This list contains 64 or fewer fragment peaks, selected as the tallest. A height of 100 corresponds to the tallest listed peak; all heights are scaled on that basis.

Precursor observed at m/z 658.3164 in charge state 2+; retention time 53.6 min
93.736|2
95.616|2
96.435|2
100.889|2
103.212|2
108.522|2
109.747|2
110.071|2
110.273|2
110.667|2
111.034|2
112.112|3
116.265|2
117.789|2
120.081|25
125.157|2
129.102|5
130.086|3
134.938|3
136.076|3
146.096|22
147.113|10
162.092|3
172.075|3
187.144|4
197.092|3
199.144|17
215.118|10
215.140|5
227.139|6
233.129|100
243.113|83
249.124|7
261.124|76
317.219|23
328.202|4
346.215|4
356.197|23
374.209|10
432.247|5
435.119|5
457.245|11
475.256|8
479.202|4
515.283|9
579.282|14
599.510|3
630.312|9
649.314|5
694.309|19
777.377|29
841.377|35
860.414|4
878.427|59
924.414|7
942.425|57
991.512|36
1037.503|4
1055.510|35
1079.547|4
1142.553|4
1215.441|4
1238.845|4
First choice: [Delta:H(2)C(2)]-FSLTFDM[Oxidation]DGLK
Certainty: very likely, 85%
Runners-up: another sequence or form - long shot, 15%
Mods: an acetaldehyde adduct on the N-terminus and oxidation on M7
Matched intensity: 88%
Cleavages seen: 9 of 10
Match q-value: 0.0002
Observed mass: 1314.618 Da
Order not fixed by the main ion series: G9-L10
Annotated peaks:
233.129	a2
243.113	b2-18
261.124	b2
878.427	y8-64
942.425	y8
991.512	y9-64
1055.510	y9
841.377	y7
777.377	y7-64
120.081	F immonium
317.219	y3
356.197	b3-18
146.096	a1
694.309	y6
579.282	y5
457.245	b4-18
374.209	b3
147.113	y1
515.283	y5-64
630.312	y6-64
475.256	b4
924.414	y8-18
249.124	TF internal
215.140	LT internal
432.247	y4
129.102	y1-18
435.119	DM[Oxidation]DG internal
649.314	precursor-18^2
1037.503	y9-18
346.215	a3
1142.553	y10
187.144	LT-28 internal
130.086	y1-17

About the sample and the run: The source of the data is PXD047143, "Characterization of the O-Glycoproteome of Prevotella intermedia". The biological source of the sample is Prevotella intermedia ATCC 25611 = DSM 20706. Sample conditions: strain: ATCC 25611. Proteolytic enzyme: trypsin. Mass spectrometer: Orbitrap Fusion Lumos.